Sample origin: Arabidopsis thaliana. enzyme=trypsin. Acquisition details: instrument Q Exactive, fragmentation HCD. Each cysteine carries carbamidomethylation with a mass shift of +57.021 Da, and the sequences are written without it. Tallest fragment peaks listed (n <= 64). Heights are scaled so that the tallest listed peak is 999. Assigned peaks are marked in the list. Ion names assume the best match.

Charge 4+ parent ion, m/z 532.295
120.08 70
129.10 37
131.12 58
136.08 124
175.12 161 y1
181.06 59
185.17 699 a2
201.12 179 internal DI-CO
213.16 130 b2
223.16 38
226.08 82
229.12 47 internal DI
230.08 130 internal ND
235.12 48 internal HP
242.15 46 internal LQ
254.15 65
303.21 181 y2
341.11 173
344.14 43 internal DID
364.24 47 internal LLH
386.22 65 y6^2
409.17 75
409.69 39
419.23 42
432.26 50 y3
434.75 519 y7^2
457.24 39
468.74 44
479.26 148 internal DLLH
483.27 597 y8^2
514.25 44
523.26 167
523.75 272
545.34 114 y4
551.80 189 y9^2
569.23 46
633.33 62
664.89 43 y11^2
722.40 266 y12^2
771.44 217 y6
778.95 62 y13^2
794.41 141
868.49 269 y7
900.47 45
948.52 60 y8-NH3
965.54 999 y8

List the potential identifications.
VLQNDIDLLHPPPELEKR, probability 99%

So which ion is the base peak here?
m/z 965.54 is y8: the last 8 residues (PPPELEKR), charge 1+.

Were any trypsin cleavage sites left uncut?
The missed-cleavage count is 1, with no cut after K17.